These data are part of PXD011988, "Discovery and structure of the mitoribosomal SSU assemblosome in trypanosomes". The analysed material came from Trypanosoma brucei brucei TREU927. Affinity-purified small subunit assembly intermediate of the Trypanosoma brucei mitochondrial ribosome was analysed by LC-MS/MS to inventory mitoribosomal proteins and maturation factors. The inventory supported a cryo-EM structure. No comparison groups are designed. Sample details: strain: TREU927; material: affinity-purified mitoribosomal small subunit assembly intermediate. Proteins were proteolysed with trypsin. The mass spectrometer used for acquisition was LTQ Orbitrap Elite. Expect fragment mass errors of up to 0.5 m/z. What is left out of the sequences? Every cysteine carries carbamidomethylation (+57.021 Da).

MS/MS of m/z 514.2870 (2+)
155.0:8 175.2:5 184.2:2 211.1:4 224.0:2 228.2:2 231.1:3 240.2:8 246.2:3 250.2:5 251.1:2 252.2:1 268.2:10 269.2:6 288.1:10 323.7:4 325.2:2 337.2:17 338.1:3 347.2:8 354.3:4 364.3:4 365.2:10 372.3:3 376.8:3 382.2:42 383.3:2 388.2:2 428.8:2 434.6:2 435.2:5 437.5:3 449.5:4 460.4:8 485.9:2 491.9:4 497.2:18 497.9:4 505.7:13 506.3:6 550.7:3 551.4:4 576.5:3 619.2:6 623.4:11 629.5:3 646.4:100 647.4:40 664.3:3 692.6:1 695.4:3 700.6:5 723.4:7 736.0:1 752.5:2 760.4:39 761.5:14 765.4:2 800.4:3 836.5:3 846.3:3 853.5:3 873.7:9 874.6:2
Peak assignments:
y1 +R	175.2
y2 +L	288.1
y3 +F	435.2
y5 +PN	646.4
y5++	323.7
y6 +N	760.4
y7 +L	873.7
b2 +GP	155.0
b3 +L	268.2
b4 +N	382.2
b8	853.5
b3-H2O	250.2
b4-NH3	365.2
b7-NH3	723.4
b8-NH3	836.5
a3	240.2
b4 iso1	383.3
y5 iso1	647.4
y6 iso1	761.5
y7 iso1	874.6
Interpretation: GPLNPNFLR
Confidence in the match: very high, 99%
PTMs: none | Calculated mass: 1026.5611 Da | Intensity explained: 63% | Bonds covered: 6 of 8 | Measured neutral mass: 1026.559 Da